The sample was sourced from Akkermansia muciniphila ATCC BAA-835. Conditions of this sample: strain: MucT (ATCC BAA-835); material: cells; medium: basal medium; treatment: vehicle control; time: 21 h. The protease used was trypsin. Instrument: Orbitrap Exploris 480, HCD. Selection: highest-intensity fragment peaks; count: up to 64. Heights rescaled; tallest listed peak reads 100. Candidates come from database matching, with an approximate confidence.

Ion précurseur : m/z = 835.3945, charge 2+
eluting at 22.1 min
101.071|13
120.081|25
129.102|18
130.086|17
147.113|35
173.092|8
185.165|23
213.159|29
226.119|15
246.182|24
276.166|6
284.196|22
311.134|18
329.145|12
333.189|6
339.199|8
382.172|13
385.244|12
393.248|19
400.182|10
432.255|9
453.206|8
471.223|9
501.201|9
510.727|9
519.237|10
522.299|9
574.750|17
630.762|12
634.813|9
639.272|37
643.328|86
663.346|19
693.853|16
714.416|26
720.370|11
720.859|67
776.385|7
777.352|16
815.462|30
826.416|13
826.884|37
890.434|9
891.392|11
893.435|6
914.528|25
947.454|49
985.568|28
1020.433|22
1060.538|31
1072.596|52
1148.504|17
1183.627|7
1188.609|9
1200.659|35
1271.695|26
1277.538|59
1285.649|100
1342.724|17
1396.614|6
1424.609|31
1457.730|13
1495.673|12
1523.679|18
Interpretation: NDDRLYNEQEFVK [99%]
Calculated mass: 1668.7744 Da | Bonds covered: 10 of 12 | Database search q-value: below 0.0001 | Species: Akkermansia muciniphila | Stretches of unproven order: N1-D2, L5-Y6
Ions assigned: 101.07 -> imm(Q); 120.08 -> imm(F); 129.10 -> y1-H2O; 130.09 -> y1-NH3; 147.11 -> y1; 246.18 -> y2; 393.25 -> y3; 501.20 -> b4; 510.73 -> b8++; 522.30 -> y4; 574.75 -> b9++; 630.76 -> b10-NH3++; 639.27 -> b10++; 663.35 -> y10++; 720.86 -> y11++; 777.35 -> b6; 826.88 -> p-NH3++; 891.39 -> b7; 893.44 -> y7; 1020.43 -> b8; 1148.50 -> b9; 1277.54 -> b10; 1396.61 -> a11; 1424.61 -> b11; 1495.67 -> a12; 1523.68 -> b12
Likely interfering peptide: EAQAAQSAVTPVLETR [z=2] - 276.17 -> y2; 329.15 -> b3; 400.18 -> b4; 471.22 -> b5; 714.42 -> y6; 815.46 -> y7; 914.53 -> y8; 985.57 -> y9; 1072.60 -> y10; 1200.66 -> y11; 1271.70 -> y12; 1342.72 -> y13